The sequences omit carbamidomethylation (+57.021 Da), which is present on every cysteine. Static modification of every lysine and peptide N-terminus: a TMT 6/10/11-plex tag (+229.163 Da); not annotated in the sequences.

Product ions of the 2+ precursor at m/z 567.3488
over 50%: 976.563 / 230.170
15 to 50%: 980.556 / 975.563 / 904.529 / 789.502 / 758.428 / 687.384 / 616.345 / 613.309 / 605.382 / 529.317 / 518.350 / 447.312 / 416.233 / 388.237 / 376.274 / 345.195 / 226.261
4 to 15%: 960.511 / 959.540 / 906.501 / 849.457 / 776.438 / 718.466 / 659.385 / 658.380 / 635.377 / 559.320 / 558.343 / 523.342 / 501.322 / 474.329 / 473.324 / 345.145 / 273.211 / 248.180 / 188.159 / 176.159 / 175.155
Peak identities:
* 230.170 = whole tag
* 345.195 = b1
* 376.274 = y1
* 388.237 = a2
* 416.233 = b2
* 447.312 = y2
* 501.322 = a3
* 518.350 = y3
* 529.317 = b3
* 558.343 = precursor-H2O 2+
* 605.382 = y4
* 616.345 = b4
* 687.384 = b5
* 718.466 = y5
* 758.428 = b6
* 789.502 = y6
Proposed sequence: DALSAAK
Confidence: 99%
Mods: only the fixed ones
Intensity explained: 60%
Cleavages seen: 6 of 6
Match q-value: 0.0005
Protein: Integrator complex subunit 15 (INTS15, Q96N11)
Organism: Homo sapiens
Measured neutral mass: 1132.683 Da

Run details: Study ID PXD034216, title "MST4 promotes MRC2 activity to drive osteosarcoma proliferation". The analysed material came from Homo sapiens. The proteins had been digested by trypsin. These are HCD spectra acquired on Orbitrap Fusion.